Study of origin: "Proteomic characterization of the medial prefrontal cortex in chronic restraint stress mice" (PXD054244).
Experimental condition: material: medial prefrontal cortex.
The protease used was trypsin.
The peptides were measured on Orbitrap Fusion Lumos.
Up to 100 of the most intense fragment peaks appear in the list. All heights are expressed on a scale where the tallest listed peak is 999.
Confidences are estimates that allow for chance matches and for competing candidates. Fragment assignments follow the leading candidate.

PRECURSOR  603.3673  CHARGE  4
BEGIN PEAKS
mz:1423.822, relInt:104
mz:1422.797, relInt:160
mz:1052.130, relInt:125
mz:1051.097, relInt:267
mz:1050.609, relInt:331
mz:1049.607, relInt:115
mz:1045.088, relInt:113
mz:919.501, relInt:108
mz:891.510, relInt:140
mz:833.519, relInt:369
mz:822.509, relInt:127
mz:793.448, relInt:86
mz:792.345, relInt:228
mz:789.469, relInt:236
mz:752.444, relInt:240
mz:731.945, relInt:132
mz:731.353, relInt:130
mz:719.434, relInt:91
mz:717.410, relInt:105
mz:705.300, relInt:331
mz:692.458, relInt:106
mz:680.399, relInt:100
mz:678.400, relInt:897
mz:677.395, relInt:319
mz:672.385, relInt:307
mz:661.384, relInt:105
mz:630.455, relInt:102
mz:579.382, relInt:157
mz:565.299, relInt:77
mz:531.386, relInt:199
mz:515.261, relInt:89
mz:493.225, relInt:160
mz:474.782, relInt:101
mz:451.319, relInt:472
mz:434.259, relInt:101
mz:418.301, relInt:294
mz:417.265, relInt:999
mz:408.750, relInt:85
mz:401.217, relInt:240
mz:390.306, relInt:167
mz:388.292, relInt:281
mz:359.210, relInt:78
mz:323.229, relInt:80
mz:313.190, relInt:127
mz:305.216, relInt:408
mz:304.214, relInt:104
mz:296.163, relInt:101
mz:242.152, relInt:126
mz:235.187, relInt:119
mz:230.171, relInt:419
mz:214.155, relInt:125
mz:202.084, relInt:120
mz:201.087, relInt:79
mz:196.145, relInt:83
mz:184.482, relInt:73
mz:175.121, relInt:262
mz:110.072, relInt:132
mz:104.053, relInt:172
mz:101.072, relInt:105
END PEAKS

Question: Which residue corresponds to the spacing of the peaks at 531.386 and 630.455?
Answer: The step is 99.069; valine (V) has residue mass 99.068 and matches it.

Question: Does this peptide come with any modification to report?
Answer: Yes, it has a TMTpro tag on the N-terminus, a TMTpro tag on K6 and a TMTpro tag on K13.

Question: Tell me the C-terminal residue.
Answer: K = lysine.

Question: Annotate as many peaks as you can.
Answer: {"y2++": 304.21, "intact tag": 305.22, "a1+": 390.31, "y4-NH3++": 408.75, "y4++": 417.27, "b1+": 418.30, "y1+": 451.32, "y5++": 474.78, "b2+": 531.39, "b3+": 630.46, "y3-NH3+": 719.43, "b8++": 731.95, "b9++": 789.47, "y4+": 833.52}

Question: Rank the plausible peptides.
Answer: [TMTpro]-ILVGNK[TMTpro]NDDPERK[TMTpro]
Match probability: 0.90

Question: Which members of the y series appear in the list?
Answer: y1, y2, y4 and y5.

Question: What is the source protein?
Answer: Ras-related protein Rab-35 (Rab35, Q6PHN9), residues 116 to 128.